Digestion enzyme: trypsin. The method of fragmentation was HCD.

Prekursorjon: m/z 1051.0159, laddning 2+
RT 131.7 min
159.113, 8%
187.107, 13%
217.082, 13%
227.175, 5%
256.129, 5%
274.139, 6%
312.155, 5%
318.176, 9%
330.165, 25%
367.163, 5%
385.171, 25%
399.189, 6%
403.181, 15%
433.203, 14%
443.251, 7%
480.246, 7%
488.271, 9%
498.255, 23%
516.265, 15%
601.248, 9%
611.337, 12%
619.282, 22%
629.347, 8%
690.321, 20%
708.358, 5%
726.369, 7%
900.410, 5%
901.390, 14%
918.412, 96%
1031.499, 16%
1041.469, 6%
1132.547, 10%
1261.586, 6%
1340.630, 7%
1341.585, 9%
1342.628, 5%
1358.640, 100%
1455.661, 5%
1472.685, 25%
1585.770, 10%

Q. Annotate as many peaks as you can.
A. y3 318.176, y4 433.203, y5 619.282, y6 690.321, y8 918.412, y9 1031.499, y10 1132.547, y11 1261.586, y12 1358.640, y13 1472.685, y14 1585.770, b2 187.107, b3 274.139, b4 403.181, b5 516.265, b6 629.347, y8-H2O 900.410, y8-NH3 901.390, y12-H2O 1340.630, y13-NH3 1455.661, b3-H2O 256.129, b4-H2O 385.171, b5-H2O 498.255, b6-H2O 611.337, b7-NH3 726.369, a2 159.113, a5 488.271, internal-SE 217.082, internal-LL 227.175, internal-SEL-H2O 312.155, internal-SEL 330.165, internal-SELL 443.251

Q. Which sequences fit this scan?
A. SVSELLNPETLPMAWDNGK - secure, 99%

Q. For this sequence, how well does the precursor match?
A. theoretical_mz=1051.0172; error=-1.2 ppm.